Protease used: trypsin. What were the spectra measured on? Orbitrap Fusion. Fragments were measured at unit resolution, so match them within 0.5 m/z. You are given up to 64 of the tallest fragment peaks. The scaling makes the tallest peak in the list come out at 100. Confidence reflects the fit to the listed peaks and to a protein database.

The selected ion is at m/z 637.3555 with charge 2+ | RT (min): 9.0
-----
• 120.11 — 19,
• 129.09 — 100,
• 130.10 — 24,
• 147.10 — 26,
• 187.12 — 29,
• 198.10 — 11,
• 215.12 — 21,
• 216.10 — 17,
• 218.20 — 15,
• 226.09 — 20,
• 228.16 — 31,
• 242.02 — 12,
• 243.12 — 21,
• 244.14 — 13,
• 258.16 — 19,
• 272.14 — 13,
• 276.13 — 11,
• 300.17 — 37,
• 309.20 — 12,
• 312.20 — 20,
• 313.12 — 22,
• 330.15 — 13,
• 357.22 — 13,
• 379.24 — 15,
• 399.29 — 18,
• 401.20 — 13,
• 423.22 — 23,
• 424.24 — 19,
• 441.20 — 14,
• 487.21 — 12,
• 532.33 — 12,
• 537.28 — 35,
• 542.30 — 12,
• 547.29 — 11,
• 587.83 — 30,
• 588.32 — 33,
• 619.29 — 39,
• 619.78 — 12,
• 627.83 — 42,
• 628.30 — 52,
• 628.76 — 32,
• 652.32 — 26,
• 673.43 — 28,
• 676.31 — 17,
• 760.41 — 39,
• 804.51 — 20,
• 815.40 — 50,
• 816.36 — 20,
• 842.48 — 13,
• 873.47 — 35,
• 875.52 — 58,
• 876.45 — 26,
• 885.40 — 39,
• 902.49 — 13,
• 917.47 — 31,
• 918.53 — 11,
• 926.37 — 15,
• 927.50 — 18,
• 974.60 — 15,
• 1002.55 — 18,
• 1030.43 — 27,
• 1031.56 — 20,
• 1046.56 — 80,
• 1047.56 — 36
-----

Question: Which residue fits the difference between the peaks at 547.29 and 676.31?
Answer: Taking the difference yields 129.02, in agreement with glutamate (E), residue mass 129.04.

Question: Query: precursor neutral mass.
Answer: The m/z less the proton mass (1.00728), all multiplied by 2, is 1272.696 Da.

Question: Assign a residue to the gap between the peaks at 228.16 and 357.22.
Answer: That is a gap of 129.06, so it matches glutamate (E) (residue mass 129.04).

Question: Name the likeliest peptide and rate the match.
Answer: VKEIQESLEAK 0.99

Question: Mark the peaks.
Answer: 129.09 (y(1)-H2O); 147.10 (y(1)); 218.20 (y(2)); 228.16 (b(2)); 357.22 (b(3)); 547.29 (y(5)); 587.83 (y(10)^2+); 628.30 (p-H2O^2+); 676.31 (y(6)); 804.51 (y(7)); 917.47 (y(8)); 918.53 (y(8) 13C); 927.50 (b(8)); 1046.56 (y(9)); 1047.56 (y(9) 13C)

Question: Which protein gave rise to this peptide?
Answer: Proline--tRNA ligase (proS, A9A3C5), residues 312 to 322.

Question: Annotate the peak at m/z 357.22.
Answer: The peak at m/z 357.22 is b(3): the first 3 residues (VKE), charge 1+.